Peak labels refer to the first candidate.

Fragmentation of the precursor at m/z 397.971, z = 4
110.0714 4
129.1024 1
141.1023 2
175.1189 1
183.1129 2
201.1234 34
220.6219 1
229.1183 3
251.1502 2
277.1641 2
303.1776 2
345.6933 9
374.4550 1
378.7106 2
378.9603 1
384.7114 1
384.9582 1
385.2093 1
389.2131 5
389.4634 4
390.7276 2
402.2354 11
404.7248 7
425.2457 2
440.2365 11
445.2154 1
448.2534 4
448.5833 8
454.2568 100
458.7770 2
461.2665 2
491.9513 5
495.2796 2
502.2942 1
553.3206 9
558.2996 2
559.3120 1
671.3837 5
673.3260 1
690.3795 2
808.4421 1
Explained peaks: H immonium = 110.07, y(1)+ = 175.12, a(2)+ = 201.12, y(3)++ = 220.62, b(2)+ = 229.12, LH internal = 251.15, y(4)++ = 277.16, y(2)+ = 303.18, y(5)++ = 345.69, y(6)++ = 402.24, y(10)+++ = 425.25, y(3)+ = 440.24, SRNS internal = 445.22, y(11)+++ = 454.26, y(7)++ = 458.78, y(12)+++ = 491.95, y(8)++ = 502.29, y(4)+ = 553.32, y(9)++ = 559.31, b(6)+ = 673.33, y(5)+ = 690.38
Likeliest peptide: DLSRNSLLHIHQR, 99%
Calculated mass: 1587.8594 Da | Bonds covered: 12 of 12 | Order taken from the database: none

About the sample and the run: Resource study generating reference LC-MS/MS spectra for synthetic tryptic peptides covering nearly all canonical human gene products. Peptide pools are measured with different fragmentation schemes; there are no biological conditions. Sample conditions: run type: standard. Fragmented using HCD. No biological sample was used; the peptides were synthesised.